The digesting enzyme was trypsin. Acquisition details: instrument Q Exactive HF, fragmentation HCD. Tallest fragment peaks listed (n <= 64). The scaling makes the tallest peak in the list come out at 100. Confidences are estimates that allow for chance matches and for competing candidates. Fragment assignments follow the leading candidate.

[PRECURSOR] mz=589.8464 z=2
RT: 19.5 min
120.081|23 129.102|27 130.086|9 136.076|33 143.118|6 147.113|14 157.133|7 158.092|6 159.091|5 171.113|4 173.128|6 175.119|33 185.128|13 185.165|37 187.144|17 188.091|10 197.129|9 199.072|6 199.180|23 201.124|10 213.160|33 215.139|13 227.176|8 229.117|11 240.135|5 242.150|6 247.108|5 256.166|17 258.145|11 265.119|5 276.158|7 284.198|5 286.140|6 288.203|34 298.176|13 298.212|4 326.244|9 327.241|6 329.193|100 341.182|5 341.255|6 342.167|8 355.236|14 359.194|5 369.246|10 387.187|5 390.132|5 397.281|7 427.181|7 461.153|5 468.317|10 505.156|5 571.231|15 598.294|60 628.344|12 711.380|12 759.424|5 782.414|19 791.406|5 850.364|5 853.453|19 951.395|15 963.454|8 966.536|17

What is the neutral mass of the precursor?
The expression (m/z − 1.00728) × 2 evaluates to 1177.678 Da.

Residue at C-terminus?
Arginine [R].

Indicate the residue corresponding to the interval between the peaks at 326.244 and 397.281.
With a residue mass of 71.037, alanine (A) matches the gap of 71.037.

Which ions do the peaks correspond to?
y1 at 175.119, y3 at 329.193, y6 at 598.294, y7 at 711.380, y8 at 782.414, y9 at 853.453, y10 at 966.536, b2 at 213.160, b3 at 326.244, b4 at 397.281, b5 at 468.317, y1-NH3 at 158.092, a2 at 185.165, int(LA-CO) at 157.133, int(LA) at 185.128, int(IL-CO) at 199.180, int(IL) at 227.176, int(LAA) at 256.166, int(ILA) at 298.212, int(ILAA) at 369.246

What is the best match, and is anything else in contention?
VILAALPGDPGR - 0.99

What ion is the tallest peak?
m/z 329.193 is y3: the last 3 residues (PGR), charge 1+.

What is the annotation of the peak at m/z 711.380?
m/z: 711.380 | Ion: y7 | Description: the last 7 residues (LPGDPGR), charge 1+